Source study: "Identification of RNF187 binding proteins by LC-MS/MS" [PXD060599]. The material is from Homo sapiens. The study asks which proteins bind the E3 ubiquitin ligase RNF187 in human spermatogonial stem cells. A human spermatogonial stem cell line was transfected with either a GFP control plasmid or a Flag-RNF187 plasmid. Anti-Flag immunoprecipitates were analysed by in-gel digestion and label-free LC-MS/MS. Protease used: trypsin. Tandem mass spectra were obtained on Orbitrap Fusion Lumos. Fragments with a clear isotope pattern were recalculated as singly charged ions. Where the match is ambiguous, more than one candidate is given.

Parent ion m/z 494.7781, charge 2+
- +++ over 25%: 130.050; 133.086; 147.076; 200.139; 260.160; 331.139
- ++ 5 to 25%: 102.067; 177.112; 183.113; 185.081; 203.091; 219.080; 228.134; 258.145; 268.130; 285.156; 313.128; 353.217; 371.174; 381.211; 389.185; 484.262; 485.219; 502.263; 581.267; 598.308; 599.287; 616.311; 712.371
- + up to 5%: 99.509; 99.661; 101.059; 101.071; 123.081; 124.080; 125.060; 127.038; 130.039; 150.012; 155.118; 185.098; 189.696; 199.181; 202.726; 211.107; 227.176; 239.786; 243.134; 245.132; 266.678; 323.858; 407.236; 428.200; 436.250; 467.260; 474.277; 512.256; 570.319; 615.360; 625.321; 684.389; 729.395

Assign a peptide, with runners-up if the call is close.
NLGLSMLLQ 98%

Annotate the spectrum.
[(147.076, "y1"), (130.050, "y1-NH3"), (200.139, "a2"), (260.160, "y2"), (228.134, "b2"), (285.156, "b3"), (599.287, "b6-NH3"), (712.371, "b7-NH3"), (616.311, "b6"), (389.185, "internal-GLSM"), (268.130, "b3-NH3"), (381.211, "b4-NH3"), (258.145, "internal-GLS"), (219.080, "internal-SM"), (243.134, "y2-NH3"), (729.395, "b7"), (467.260, "b5-H2O"), (211.107, "b2-NH3"), (101.071, "immonium Q"), (199.181, "internal-LL-CO"), (245.132, "internal-ML"), (227.176, "internal-LL")]